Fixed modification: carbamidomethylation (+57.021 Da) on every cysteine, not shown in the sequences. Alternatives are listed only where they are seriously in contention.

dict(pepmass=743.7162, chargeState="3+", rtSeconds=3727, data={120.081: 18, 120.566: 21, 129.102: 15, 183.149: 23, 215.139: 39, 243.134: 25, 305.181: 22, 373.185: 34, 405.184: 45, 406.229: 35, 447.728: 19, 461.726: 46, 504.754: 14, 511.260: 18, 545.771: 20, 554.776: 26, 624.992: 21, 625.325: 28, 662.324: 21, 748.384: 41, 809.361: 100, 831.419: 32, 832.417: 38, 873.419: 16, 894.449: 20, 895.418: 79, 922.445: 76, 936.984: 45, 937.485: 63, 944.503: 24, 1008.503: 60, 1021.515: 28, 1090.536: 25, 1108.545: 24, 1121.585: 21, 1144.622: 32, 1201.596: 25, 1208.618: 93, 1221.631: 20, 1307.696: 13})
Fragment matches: y3 +SAK (305.181); y4 +T (406.229); y7 +NEV (748.384); y8 +M[Oxidation] (895.418); y9 +L (1008.503); y9^2 (504.754); y10 +L (1121.585); y11 +S (1208.618); y12 +V (1307.696); b6 (662.324); b7 +M[Oxidation] (809.361); b7^2 (405.184); b8 +I (922.445); b8^2 (461.726); b9 +V (1021.515); b9^2 (511.260); b10 +S (1108.545); b10^2 (554.776); b11 +L (1221.631); y8-64 (831.419); y9-64 (944.503); y11-64 (1144.622); b10-18 (1090.536); b10-18^2 (545.771); a2 (129.102); a8 (894.449)
Candidates: {"GVRDYAM[Oxidation]IVSLLM[Oxidation]NEVTSAK": "near certain, 99%"}
PTMs: oxidation on M7 and oxidation on M13; Molecular formula: C95H161N25O32S2; Theoretical neutral mass: 2228.1181 Da; Precursor error: +3.9 ppm; Protein match: Chromosome condensation protein dpy-27 (dpy-27, P48996); Protein's organism: Caenorhabditis elegans; Order not shown by the fragments: G1-A6, N14-V16, S18-K20

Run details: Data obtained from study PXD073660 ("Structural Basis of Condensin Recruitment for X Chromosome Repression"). Taxon: Caenorhabditis elegans. Sample conditions: treatment: BS3 cross-linking; dose: 0.5 mM BS3; extract: in-gel trypsin digest of cross-linked bands. Protease for the digest: trypsin. The instrument in this experiment was Orbitrap Ascend.